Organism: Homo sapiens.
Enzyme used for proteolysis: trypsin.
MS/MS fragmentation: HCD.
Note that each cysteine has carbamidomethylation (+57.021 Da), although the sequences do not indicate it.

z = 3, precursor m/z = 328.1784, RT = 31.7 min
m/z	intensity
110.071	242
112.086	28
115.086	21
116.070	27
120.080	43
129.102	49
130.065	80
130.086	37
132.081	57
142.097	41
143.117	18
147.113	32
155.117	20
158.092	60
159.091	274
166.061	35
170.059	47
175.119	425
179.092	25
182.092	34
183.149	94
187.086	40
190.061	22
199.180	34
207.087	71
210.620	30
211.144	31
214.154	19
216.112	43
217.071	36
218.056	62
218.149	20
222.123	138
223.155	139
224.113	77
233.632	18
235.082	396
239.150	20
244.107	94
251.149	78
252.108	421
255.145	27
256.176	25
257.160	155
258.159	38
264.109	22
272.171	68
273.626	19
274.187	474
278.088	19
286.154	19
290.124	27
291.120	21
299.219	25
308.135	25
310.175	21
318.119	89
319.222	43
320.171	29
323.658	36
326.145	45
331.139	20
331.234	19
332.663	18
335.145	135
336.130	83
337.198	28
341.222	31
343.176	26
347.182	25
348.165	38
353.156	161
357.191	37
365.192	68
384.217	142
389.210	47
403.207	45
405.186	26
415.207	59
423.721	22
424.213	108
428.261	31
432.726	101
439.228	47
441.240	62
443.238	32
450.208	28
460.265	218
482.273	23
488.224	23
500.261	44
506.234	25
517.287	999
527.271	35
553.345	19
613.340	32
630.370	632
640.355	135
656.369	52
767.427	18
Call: TNHIGWVR, almost certain, 99%
Modified residues: none; Mass error: -1.1 ppm; Cleavages seen: 7 of 7; Measured neutral mass: 981.513 Da; Order taken from the database: none
Identified fragments: [(517.287, "y4+"), (630.370, "y5+"), (274.187, "y2+"), (175.119, "y1+"), (252.108, "internal NH"), (159.091, "imm. W"), (110.071, "imm. H"), (460.265, "y3+"), (353.156, "b3+"), (257.160, "y2-NH3+"), (384.217, "y6++"), (223.155, "internal HI-CO"), (222.123, "y3-NH3++"), (335.145, "b3-H2O+"), (432.726, "y7-NH3++"), (244.107, "internal GW"), (336.130, "b3-NH3+"), (251.149, "internal HI"), (224.113, "internal NH-CO"), (365.192, "internal NHI"), (441.240, "y7++"), (158.092, "y1-NH3+"), (500.261, "y4-NH3+"), (216.112, "internal GW-CO"), (258.159, "internal WV-CO"), (357.191, "internal IGW"), (443.238, "y3-NH3+"), (613.340, "y5-NH3+"), (112.086, "imm. R-NH3"), (343.176, "internal GWV"), (506.234, "b5-NH3+"), (256.176, "y2-H2O+"), (286.154, "internal WV"), (767.427, "y6+")]